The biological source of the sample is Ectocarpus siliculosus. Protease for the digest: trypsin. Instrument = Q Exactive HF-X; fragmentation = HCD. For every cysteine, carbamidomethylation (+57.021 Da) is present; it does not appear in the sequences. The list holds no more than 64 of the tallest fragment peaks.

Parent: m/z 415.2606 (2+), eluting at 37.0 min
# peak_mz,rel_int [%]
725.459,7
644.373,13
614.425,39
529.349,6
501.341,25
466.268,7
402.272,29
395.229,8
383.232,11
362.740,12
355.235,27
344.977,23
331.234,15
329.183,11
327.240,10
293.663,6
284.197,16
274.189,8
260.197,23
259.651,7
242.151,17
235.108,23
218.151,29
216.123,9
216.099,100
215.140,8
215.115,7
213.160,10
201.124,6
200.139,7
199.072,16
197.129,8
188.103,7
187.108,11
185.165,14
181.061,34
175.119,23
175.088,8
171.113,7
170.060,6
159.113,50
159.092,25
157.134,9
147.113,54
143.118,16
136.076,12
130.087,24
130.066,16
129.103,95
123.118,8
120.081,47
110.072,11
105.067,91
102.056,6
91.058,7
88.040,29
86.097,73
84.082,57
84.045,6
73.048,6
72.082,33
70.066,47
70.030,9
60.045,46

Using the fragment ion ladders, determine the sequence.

The neutral mass calculated from the precursor m/z 415.2606 and charge 2+ is 828.507 Da.

y ladder, read from the C-terminal end, beginning with water plus a proton (19.018):
y1 147.113: +128.095 = K
y2 260.197: +113.084 = L/I
y3 331.234: +71.037 = A
y4 402.272: +71.038 = A
y5 501.341: +99.069 = V
y6 614.425: +113.084 = L/I
How far from the last y ion to MH+? 215.09 = perhaps N + T, or Q + S (order unknown)

For the b series, read from the N-terminus and start from a proton (1.007):
b2 216.099: +215.092 = perhaps N + T, or Q + S (order unknown)
b3 329.183: +113.084 = L/I

Reading, N- to C-terminus: (215.092 Da)LVAALK (unresolved stretches are given as masses). Each L may be isoleucine.

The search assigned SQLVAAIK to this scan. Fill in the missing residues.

SQ weighs 215.091, for the gap of 215.092.
The peptide's calculated mass is 828.507 Da.

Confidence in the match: 0.99
Marked peaks: 147.11 [y1], 260.20 [y2], 331.23 [y3], 402.27 [y4], 501.34 [y5], 614.43 [y6], 216.10 [b2], 329.18 [b3], 129.10 [y1-H2O], 130.09 [y1-NH3], 725.46 [y7-NH3], 199.07 [b2-NH3], 60.05 [a1], 188.10 [a2], 242.15 [internal VAA], 284.20 [internal LVA], 355.24 [internal LVAA], 72.08 [Imm-V], 84.05 [Imm-Q-NH3], 84.08 [Imm-K-NH3], 86.10 [Imm-L/I]